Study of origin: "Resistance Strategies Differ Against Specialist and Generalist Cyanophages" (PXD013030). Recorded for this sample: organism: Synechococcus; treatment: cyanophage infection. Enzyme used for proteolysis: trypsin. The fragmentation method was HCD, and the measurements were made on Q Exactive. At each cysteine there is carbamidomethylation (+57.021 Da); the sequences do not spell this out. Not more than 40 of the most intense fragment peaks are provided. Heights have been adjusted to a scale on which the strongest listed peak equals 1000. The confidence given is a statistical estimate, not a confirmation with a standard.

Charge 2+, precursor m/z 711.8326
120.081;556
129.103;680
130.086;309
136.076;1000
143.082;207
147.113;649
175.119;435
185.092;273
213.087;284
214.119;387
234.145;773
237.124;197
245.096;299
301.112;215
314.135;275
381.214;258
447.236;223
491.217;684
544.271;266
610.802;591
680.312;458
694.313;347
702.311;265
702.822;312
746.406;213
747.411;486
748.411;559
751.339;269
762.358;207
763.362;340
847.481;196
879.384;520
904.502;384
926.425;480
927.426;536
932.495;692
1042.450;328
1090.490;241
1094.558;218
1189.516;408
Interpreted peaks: y(1) 147.113 | y(2) 234.145 | y(3) 381.214 | y(9)^2 610.802 | b(7) 879.384 | b(8) 1042.450 | b(9) 1189.516 | y(1)-H2O 129.103 | y(1)-NH3 130.086 | y(7)-NH3 927.426 | y(8)-NH3 1090.490 | prec-H2O^2 702.822 | F immonium 120.081 | Y immonium 136.076
Hits: {"SDLYREN(+0.98)YFSK": 0.95}
PTMs: deamidation on N7
Formula: C64H91N15O22
Calculated mass: 1421.6463 Da
Intensity explained: 45%
Bonds covered: 5 of 10
Order not shown by the fragments: S1-D2, L3-N7